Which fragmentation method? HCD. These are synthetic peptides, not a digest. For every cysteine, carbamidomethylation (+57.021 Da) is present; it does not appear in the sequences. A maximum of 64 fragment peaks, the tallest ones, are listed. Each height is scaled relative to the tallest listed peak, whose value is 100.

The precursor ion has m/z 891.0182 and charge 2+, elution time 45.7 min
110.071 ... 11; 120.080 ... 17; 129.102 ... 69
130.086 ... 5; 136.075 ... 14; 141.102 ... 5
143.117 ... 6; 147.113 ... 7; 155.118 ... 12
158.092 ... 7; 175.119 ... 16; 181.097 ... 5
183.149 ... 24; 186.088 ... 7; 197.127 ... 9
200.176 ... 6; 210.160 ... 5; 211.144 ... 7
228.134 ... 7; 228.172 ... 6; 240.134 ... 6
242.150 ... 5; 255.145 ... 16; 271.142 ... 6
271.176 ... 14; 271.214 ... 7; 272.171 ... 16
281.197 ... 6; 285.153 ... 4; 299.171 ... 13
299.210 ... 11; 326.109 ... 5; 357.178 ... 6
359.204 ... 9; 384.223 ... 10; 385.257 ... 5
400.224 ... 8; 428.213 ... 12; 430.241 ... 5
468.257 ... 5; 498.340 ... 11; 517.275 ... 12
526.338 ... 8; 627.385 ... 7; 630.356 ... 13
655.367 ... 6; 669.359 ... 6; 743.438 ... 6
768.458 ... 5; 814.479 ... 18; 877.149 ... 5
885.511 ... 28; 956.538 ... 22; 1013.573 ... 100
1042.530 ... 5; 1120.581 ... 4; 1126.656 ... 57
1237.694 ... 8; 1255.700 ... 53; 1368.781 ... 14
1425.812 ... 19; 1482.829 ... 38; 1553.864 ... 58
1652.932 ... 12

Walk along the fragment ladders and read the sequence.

The precursor ion (m/z 891.0182, charge 2+) has a neutral mass of 1780.022 Da.

Here is the y series, read from the C-terminus and starting from water plus a proton (19.018):
y1 175.119: +156.101 = R
y2 272.171: +97.052 = P
y3 359.204: +87.033 = S
y4 430.241: +71.037 = A
y5 517.275: +87.034 = S
y6 630.356: +113.081 = L/I
y7 743.438: +113.082 = L/I
y8 814.479: +71.041 = A
y9 885.511: +71.032 = A
y ion 1013.573: +128.062 = a gap that may be Q, or A + G (this step gives no order)
y ion 1126.656: +113.083 = L/I
y ion 1255.700: +129.044 = E
y ion 1368.781: +113.081 = L/I
y ion 1425.812: +57.031 = G
y ion 1482.829: +57.017 = G
y ion 1553.864: +71.035 = A
y ion 1652.932: +99.068 = V
Between the last y ion and the whole peptide (MH+): 128.10 = K

b ladder from the N-terminus, baseline proton = 1.007:
b2 228.172: +227.165 = a gap that may be K + V (this step gives no order)
b3 299.210: +71.038 = A
b ion 526.338: +227.128 = a gap that may be A + R, or L/I + N, or Q + V (this step gives no order)
b ion 768.458: +242.120 = a gap that may be E + L/I, or K + N, or N + Q (this step gives no order)

So far the sequence reads KVAGGLEL[gap 128.062]AALLSASPR, with masses in place of the unread parts. L stands for leucine or isoleucine, which have the same mass.

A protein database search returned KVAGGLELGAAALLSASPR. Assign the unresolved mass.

128.062 Da is GA, whose residues add up to 128.059.
Its calculated mass is 1780.021 Da, and the precursor gives 1780.022.

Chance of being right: 99%
Matched peaks: 158.092 = y1-NH3, 175.119 = y1, 186.088 = int AGG, 200.176 = a2, 210.160 = b2-H2O, 211.144 = b2-NH3, 228.134 = int VAG, 228.172 = b2, 242.150 = int LGA, 255.145 = y2-NH3, 271.142 = int GAAA, 271.214 = a3, 272.171 = y2, 281.197 = b3-H2O, 299.171 = int AGGL, 299.210 = b3, 357.178 = int GGLE, 359.204 = y3, 430.241 = y4, 498.340 = a6, 517.275 = y5, 526.338 = b6, 630.356 = y6, 743.438 = y7, 768.458 = b8, 814.479 = y8, 885.511 = y9, 1013.573 = y11, 1126.656 = y12, 1237.694 = y13-H2O, 1255.700 = y13, 1368.781 = y14, 1425.812 = y15, 1482.829 = y16, 1553.864 = y17, 1652.932 = y18